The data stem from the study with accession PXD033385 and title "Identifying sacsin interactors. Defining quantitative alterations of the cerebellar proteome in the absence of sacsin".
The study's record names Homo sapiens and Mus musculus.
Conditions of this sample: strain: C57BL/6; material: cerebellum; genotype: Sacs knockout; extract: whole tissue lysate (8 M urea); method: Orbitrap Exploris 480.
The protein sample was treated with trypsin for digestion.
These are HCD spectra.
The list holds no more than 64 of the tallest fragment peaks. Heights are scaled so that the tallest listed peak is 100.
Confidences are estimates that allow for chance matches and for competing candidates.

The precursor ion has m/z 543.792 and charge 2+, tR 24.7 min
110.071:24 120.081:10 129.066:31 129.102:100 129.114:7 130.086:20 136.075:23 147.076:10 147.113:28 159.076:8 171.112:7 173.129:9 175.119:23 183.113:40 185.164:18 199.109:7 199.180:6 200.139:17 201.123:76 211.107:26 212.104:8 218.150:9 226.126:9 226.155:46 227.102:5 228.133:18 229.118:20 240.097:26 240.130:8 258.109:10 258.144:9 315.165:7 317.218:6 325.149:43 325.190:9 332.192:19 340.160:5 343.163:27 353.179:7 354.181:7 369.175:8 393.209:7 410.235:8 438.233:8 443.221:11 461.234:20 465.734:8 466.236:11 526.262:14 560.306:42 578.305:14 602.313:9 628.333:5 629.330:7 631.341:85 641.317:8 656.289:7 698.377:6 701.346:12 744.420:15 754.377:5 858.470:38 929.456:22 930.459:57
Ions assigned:
147.113,y1
218.150,y2
332.192,y3
461.234,y4
560.306,y5
631.341,y6
744.420,y7
858.470,y8
229.118,b2
343.163,b3
129.102,y1-H2O
130.086,y1-NH3
200.139,y2-H2O
443.221,y4-H2O
211.107,b2-H2O
325.149,b3-H2O
438.233,b4-H2O
201.123,a2
315.165,a3
171.112,int(AV)
228.133,int(NL)
Proposed sequence: EVNLAVENAK [firm]
Modifications: none
Elemental formula: C46H79N13O17
Intensity explained: 52%
Bonds covered: 8 of 9
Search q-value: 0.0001